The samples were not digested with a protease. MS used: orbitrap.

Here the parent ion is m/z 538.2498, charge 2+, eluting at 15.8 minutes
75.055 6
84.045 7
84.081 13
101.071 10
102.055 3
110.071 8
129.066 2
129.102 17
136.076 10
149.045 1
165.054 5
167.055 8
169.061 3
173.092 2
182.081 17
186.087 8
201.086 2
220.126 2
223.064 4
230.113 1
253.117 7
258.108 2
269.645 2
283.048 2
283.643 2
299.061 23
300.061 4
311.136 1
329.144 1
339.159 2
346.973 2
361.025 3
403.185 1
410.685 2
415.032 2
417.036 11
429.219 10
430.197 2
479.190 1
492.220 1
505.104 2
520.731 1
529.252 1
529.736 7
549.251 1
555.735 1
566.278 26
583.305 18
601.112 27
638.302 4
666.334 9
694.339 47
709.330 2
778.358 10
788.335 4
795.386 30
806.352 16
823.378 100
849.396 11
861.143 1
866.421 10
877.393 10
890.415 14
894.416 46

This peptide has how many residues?
It has 9 residues.

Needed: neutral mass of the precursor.
1074.485 Da; that is (m/z − 1.00728) times 2.

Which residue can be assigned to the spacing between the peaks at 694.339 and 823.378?
Spacing 129.039 -> glutamate (E), residue mass 129.043.

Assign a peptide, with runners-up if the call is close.
GQSRHQEAY
How sure: 0.99

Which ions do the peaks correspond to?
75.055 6 ?
84.045 7 imm. E-H2O
84.081 13 ?
101.071 10 imm. Q
102.055 3 imm. E
110.071 8 imm. H
129.066 2 ?
129.102 17 ?
136.076 10 imm. Y
149.045 1 ?
165.054 5 ?
167.055 8 ?
169.061 3 b2-NH3
173.092 2 internal-EA-CO
182.081 17 y1
186.087 8 b2
201.086 2 internal-EA
220.126 2 ?
223.064 4 ?
230.113 1 internal-QE-CO
253.117 7 y2
258.108 2 internal-QE
269.645 2 ?
283.048 2 ?
283.643 2 b5²⁺
299.061 23 ?
300.061 4 ?
311.136 1 internal-QEA-H2O
329.144 1 internal-QEA
339.159 2 b6-NH3²⁺
346.973 2 ?
361.025 3 ?
403.185 1 b7-H2O²⁺
410.685 2 ?
415.032 2 ?
417.036 11 ?
429.219 10 b4
430.197 2 ?
479.190 1 ?
492.220 1 ?
505.104 2 ?
520.731 1 ?
529.252 1 ?
529.736 7 precursor-NH3²⁺
549.251 1 b5-NH3
555.735 1 ?
566.278 26 b5
583.305 18 ?
601.112 27 ?
638.302 4 ?
666.334 9 ?
694.339 47 b6
709.330 2 ?
778.358 10 ?
788.335 4 ?
795.386 30 a7
806.352 16 b7-NH3
823.378 100 b7
849.396 11 ?
861.143 1 ?
866.421 10 a8
877.393 10 b8-NH3
890.415 14 y7
894.416 46 b8

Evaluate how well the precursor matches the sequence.
The calculated m/z is 538.2494, so the error is +0.7 ppm.

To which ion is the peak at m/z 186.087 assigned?
m/z 186.087 corresponds to b2, i.e. the first 2 residues (GQ), charge 1+.